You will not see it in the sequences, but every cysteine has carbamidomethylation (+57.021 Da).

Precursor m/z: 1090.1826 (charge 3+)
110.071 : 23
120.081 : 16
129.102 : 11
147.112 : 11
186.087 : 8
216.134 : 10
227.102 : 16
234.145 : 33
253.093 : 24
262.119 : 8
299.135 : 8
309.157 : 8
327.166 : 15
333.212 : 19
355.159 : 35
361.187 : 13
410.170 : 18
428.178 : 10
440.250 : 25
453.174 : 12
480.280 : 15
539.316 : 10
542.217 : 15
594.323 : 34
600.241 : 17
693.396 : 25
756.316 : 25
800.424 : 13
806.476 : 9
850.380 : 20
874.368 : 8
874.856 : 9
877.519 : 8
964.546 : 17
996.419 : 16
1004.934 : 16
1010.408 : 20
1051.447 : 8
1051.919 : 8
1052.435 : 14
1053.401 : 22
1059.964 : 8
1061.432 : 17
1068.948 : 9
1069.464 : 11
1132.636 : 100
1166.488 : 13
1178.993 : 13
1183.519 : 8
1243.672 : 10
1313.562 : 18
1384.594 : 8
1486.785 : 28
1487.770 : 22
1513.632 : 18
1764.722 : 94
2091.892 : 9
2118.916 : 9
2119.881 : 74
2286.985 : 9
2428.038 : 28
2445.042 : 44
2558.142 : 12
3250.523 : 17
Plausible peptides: {"QGSATDNVCHLFAEHDPEQPASAIVNFVSK": "90%"}
Elemental formula: C141H214N40O48S
Precursor mass error: +0.1 ppm
Matched intensity: 79%
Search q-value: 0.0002
Stretches of unproven order: Q1-G2, S3-L11, F12-D16, P17-E18, P20-A21
Interpreted peaks:
y11+ 1132.636
b16-H2O+ 1764.722
b19-NH3+ 2119.881
b23-H2O+ 2445.042
int. PEQ 355.159
y5+ 594.323
y2+ 234.145
y14+ 1486.785
y6+ 693.396
b8-NH3+ 756.316
int. PASAI 440.250
int. HD 253.093
imm. H 110.071
b10-NH3+ 1053.401
y3+ 333.212
b14-NH3+ 1513.632
b12-NH3+ 1313.562
y9+ 964.546
imm. F 120.081
b18-NH3++ 996.419
int. PE 227.102
b18++ 1004.934
int. PASA 327.166
b6-H2O+ 542.217
y4+ 480.280
b10-H2O+ 1052.435
b11-NH3+ 1166.488
int. VNF 361.187
b24-H2O+ 2558.142
int. AEHD 453.174
y1+ 147.112
y1-H2O+ 129.102
y12-NH3+ 1243.672
b5-NH3+ 428.178
int. PASAIV 539.316
y2-H2O+ 216.134
b19-H2O+ 2118.916
b19++ 1068.948
y7+ 806.476
b21-H2O+ 2286.985
b11+ 1183.519
b2+ 186.087
int. NF 262.119
b13-NH3+ 1384.594
b19-H2O++ 1059.964
y8+ 877.519

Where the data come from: The proteins were cleaved with trypsin. Source instrument: Orbitrap Fusion Lumos.